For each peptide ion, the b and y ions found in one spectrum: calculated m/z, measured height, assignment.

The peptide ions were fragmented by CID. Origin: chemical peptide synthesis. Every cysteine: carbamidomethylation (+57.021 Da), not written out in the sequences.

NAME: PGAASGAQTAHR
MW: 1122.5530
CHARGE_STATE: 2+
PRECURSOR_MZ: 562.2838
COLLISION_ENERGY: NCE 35
Mass       abundance  Annotation
--------------------------------
175.119    15         y1
226.119    36         b3
297.156    30         b4
312.178    23         y2
342.183    2          y6^2
370.694    4          y7^2
383.215    21         y3
384.188    21         b5
414.210    12         y8^2
441.209    8          b6
449.728    17         y9^2
475.228    3          b11^2
484.263    43         y4
485.247    52         y10^2
512.246    15         b7
513.757    62         y11^2
612.321    35         y5
640.305    19         b8
683.358    29         y6
740.380    88         y7
741.353    44         b9
812.390    7          b10
827.412    100        y8
898.449    34         y9
949.449    30         b11
969.486    15         y10
1026.508   11         y11
END

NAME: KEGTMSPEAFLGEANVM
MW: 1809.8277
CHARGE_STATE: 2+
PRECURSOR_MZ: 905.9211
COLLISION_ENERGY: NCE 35
Mass       abundance  Annotation
--------------------------------
434.207    2          y4
547.254    7          b5
620.271    4          y6
634.286    16         b6
689.321    2          b13^2
724.840    3          b14^2
731.339    3          b7
733.355    11         y7
781.861    18         b15^2
831.396    100        b16^2
860.382    7          b8
880.423    8          y8
931.419    12         b9
951.460    3          y9
1078.487   19         b10
1177.556   14         y11
1191.571   26         b11
1248.593   6          b12
1264.588   6          y12
1377.635   10         b13
1395.628   1          y13
1448.673   9          b14
1553.697   2          y15
1562.716   2          b15
END

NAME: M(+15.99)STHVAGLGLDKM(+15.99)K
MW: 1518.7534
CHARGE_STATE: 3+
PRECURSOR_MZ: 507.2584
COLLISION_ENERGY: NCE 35
Mass       abundance  Annotation
--------------------------------
211.625    19         y3^2
235.075    15         b2
237.094    4          b4^2
269.139    4          y4^2
286.628    8          b5^2
294.148    15         y2
322.147    15         b6^2
325.681    27         y5^2
350.658    12         b7^2
354.191    50         y6^2
407.200    27         b8^2
410.733    23         y7^2
422.243    38         y3
435.711    19         b9^2
439.244    31         y8^2
473.181    23         b4
474.763    73         y9^2
492.253    38         b10^2
524.297    23         y10^2
537.270    42         y4
549.766    19         b11^2
572.250    19         b5
592.826    77         y11^2
613.814    15         b12^2
643.287    100        b6
650.354    23         y5
687.331    73         b13^2
700.308    46         b7
707.376    58         y6
813.392    31         b8
820.460    4          y7
870.414    23         b9
877.481    12         y8
948.518    12         y9
1098.525   12         b11
END

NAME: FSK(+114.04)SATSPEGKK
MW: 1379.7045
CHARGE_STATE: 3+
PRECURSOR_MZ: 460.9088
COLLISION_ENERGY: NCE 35
Mass       abundance  Annotation
--------------------------------
147.113    4          y1
235.108    11         b2
279.666    70         y5^2
318.161    2          b5^2
323.182    32         y6^2
332.229    10         y3
368.685    5          b6^2
373.706    18         y7^2
409.224    8          y8^2
412.201    15         b7^2
452.740    22         y9^2
477.246    6          b3
525.249    4          b9^2
553.759    4          b10^2
558.325    100        y5
564.278    10         b4
573.809    66         y10^2
617.807    52         b11^2
635.315    14         b5
645.357    25         y6
736.362    10         b6
746.404    9          y7
823.394    19         b7
END

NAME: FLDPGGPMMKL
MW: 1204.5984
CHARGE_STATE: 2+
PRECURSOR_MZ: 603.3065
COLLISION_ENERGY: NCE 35
Mass       abundance  Annotation
--------------------------------
260.197    13         y2
261.160    23         b2
376.187    40         b3
391.237    4          y3
415.717    9          y8^2
473.239    28         b4
522.278    8          y4
529.772    11         y10^2
530.261    8          b5
537.759    75         b10^2
587.282    28         b6
619.331    92         y5
676.352    4          y6
733.374    4          y7
815.376    4          b8
830.426    100        y8
945.453    55         y9
946.416    40         b9
1058.537   2          y10
1074.511   4          b10
END

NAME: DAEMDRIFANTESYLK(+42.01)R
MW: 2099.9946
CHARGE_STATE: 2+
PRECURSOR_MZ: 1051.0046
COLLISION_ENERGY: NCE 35
Mass       abundance  Annotation
--------------------------------
458.309    1          y3
621.372    1          y4
708.404    12         y5
718.282    2          b6
770.418    58         y12^2
831.367    1          b7
837.446    2          y6
893.451    21         y14^2
938.494    3          y7
978.435    2          b8
993.491    100        y16^2
1123.574   5          y9
1163.515   2          b10
1270.643   8          y10
1383.727   5          y11
1393.605   8          b12
1480.637   1          b13
1643.701   1          b14
1756.785   2          b15
1926.890   3          b16
END

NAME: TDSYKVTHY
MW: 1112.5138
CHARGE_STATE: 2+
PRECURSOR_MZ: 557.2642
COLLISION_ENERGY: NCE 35
Mass       abundance  Annotation
--------------------------------
182.081    11         y1
217.082    19         b2
260.132    2          y4^2
304.114    6          b3
319.140    9          y2
324.179    2          y5^2
347.674    2          b6^2
398.198    2          b7^2
405.711    4          y6^2
420.188    12         y3
449.227    80         y7^2
466.727    100        b8^2
467.177    37         b4
506.740    12         y8^2
519.256    21         y4
595.272    1          b5
647.351    21         y5
694.341    7          b6
795.388    11         b7
810.414    8          y6
897.446    23         y7
932.447    12         b8
1012.473   2          y8
END

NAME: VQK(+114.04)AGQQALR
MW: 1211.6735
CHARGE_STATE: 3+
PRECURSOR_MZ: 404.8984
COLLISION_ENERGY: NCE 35
Mass       abundance  Annotation
--------------------------------
175.119    8          y1
228.134    21         b2
235.640    5          b3^2
244.153    3          y4^2
271.158    2          b4^2
288.203    9          y2
299.669    9          b5^2
308.182    8          y5^2
336.693    5          y6^2
359.240    30         y3
363.698    14         b6^2
372.212    18         y7^2
427.728    9          b7^2
463.246    4          b8^2
470.272    10         b3
487.299    37         y4
493.281    100        y8^2
519.788    1          b9^2
541.309    21         b4
557.310    7          y9^2
598.331    4          b5
615.357    1          y5
672.379    3          y6
726.389    2          b6
END

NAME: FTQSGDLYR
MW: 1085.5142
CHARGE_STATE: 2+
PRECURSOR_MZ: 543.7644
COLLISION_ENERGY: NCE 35
Mass       abundance  Annotation
--------------------------------
175.119    11         y1
249.123    27         b2
312.161    1          y5^2
338.182    22         y2
355.677    2          y6^2
377.182    10         b3
419.706    70         y7^2
451.266    21         y3
464.214    19         b4
470.230    20         y8^2
521.235    19         b5
566.293    13         y4
623.315    61         y5
636.262    7          b6
710.347    100        y6
749.346    5          b7
838.405    96         y7
912.410    7          b8
939.453    14         y8
END